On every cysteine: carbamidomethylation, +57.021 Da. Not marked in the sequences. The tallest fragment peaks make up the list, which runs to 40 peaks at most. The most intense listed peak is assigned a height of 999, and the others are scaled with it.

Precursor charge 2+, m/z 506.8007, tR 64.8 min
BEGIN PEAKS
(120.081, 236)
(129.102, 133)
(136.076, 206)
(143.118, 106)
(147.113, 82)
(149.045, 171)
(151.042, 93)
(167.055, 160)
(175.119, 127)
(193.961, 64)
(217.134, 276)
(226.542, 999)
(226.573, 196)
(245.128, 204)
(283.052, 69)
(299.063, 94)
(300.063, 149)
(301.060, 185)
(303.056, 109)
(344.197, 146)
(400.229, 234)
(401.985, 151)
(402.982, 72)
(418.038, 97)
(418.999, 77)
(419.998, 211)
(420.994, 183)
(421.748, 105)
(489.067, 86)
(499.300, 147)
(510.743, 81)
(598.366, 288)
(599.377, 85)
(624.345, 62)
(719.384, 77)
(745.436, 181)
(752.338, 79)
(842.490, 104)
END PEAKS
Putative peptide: GIPFVVPGAR
ID confidence: 0.99
Elemental formula: C48H77N13O11
Calculated mass: 1011.5866 Da
Precursor mass error: +0.3 ppm
Bond coverage: 6 of 9
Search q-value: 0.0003
Assigned peaks:
BEGIN PEAKS
(120.081, 236) <F immonium>
(129.102, 133) <?>
(136.076, 206) <?>
(143.118, 106) <a2>
(147.113, 82) <?>
(149.045, 171) <?>
(151.042, 93) <?>
(167.055, 160) <?>
(175.119, 127) <y1>
(193.961, 64) <?>
(217.134, 276) <?>
(226.542, 999) <?>
(226.573, 196) <?>
(245.128, 204) <?>
(283.052, 69) <?>
(299.063, 94) <?>
(300.063, 149) <?>
(301.060, 185) <?>
(303.056, 109) <?>
(344.197, 146) <int PFV>
(400.229, 234) <y4>
(401.985, 151) <?>
(402.982, 72) <?>
(418.038, 97) <?>
(418.999, 77) <?>
(419.998, 211) <?>
(420.994, 183) <?>
(421.748, 105) <y8++>
(489.067, 86) <?>
(499.300, 147) <y5>
(510.743, 81) <?>
(598.366, 288) <y6>
(599.377, 85) <?>
(624.345, 62) <?>
(719.384, 77) <?>
(745.436, 181) <y7>
(752.338, 79) <?>
(842.490, 104) <y8>
END PEAKS

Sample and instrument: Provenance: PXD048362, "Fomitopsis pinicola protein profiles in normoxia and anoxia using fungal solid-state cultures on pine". Taxonomy: Fomitopsis pinicola. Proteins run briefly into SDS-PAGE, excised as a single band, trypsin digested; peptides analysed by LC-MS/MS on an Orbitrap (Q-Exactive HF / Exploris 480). The peptides come from proteins digested with trypsin. Spectrometer: Orbitrap Exploris 480.